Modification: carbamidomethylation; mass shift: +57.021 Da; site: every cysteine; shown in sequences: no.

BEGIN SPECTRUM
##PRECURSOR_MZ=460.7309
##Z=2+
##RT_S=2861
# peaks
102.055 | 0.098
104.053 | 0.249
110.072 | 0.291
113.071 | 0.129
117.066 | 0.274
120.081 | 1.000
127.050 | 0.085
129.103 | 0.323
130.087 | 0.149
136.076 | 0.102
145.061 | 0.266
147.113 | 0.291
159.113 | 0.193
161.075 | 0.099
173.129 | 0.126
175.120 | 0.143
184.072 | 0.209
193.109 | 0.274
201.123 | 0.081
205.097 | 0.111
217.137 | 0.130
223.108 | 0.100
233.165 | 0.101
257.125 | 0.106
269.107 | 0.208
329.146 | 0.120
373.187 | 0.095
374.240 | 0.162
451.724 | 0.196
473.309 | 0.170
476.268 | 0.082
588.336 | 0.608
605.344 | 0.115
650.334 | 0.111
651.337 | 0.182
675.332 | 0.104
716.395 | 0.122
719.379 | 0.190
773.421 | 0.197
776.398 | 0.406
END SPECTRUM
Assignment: GSGMDVNLK, firm, 99%
Modified residues: none; Molecular formula: C37H65N11O14S; Error: +4.3 ppm; Explained intensity: 46%; Bonds covered: 6 of 8; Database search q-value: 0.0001; Source protein: AHNAK nucleoprotein (Ahnak, E9Q616); Location: 5215-5223; Measured neutral mass: 919.447 Da
Ion assignments:
588.34  y5
776.40  y7
129.10  y1-H2O
147.11  y1
117.07  a2
145.06  b2
104.05  imm M
184.07  b3-H2O
451.72  precursor-H2O 2+
719.38  y6
473.31  y4
374.24  y3
130.09  y1-NH3
329.15  internal-DVN
127.05  b2-H2O

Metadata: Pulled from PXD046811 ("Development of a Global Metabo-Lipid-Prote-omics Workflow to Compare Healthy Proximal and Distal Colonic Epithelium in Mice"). The sample originates from Mus musculus. Sample details: genotype: wild type; health: healthy. The digestion used trypsin. Mass spectrometer Q Exactive HF-X, fragmentation HCD.